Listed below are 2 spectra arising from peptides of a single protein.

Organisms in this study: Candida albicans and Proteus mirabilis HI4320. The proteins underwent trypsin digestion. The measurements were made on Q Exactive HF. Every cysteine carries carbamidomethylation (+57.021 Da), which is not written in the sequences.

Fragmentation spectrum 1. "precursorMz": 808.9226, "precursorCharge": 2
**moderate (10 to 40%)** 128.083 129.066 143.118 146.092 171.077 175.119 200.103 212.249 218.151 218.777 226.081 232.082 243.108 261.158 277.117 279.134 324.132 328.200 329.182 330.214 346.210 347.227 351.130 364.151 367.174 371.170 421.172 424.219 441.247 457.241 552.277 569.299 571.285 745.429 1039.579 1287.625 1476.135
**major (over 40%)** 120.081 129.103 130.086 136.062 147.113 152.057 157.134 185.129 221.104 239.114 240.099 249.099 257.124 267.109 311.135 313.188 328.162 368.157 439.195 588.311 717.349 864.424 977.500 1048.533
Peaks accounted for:
mz,ion
147.113,y1 +K
218.151,y2 +A
346.210,y3 +Q
588.311,y5 +NQ
717.349,y6 +E
864.424,y7 +F
977.500,y8 +L
1048.533,y9 +A
185.129,b2 +LA
313.188,b3 +Q
441.247,b4 +Q
569.299,b5 +Q
129.103,y1-H2O
130.086,y1-NH3
328.200,y3-H2O
329.182,y3-NH3
457.241,y4-NH3
571.285,y5-NH3
1287.625,y11-NH3
424.219,b4-NH3
552.277,b5-NH3
157.134,a2
200.103,int(AQ)
243.108,int(NQ)
257.124,int(QQ)
261.158,int(LF)
277.117,int(FE)
328.162,int(AQQ)
371.170,int(NQQ)
120.081,imm F
Proposed sequence: LAQQQALFENQQAK (confidence 99%)

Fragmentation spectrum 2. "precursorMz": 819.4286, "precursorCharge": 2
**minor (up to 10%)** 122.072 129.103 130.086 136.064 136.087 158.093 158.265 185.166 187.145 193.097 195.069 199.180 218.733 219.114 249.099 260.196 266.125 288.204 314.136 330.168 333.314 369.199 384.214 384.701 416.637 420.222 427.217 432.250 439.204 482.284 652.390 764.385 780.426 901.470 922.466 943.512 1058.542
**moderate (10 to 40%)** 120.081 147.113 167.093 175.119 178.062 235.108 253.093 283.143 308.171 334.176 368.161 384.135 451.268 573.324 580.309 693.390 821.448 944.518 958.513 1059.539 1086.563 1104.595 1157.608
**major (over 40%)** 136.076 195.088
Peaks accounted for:
mz,ion
175.119,y1 +R
288.204,y2 +L
451.268,y3 +Y
580.309,y4 +E
693.390,y5 +L
821.448,y6 +Q
958.513,y7 +H
1086.563,y8 +Q
1157.608,y9 +A
334.176,b3 +LGY
1058.542,b9
158.093,y1-NH3
219.114,int(FA)
266.125,int(QH)
368.161,int(GYF)
120.081,imm F
136.076,imm Y
Proposed sequence: LGYFAQHQLEYLR (confidence 99%)
Further peaks fit a co-eluting peptide: ITDFTDYQAVIGHR/2 at m/z 818.41, with b3 330.168, y3 369.199, y4 482.284, y6 652.390, y8 943.512

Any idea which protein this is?
Probable ATP-binding protein YheS (PMI2807, B4EYX1, Proteus mirabilis).

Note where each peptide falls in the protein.
LAQQQALFENQQAK (242-255), LGYFAQHQLEYLR (377-389).

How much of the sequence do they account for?
Covered: 27 of 643 residues = 4%.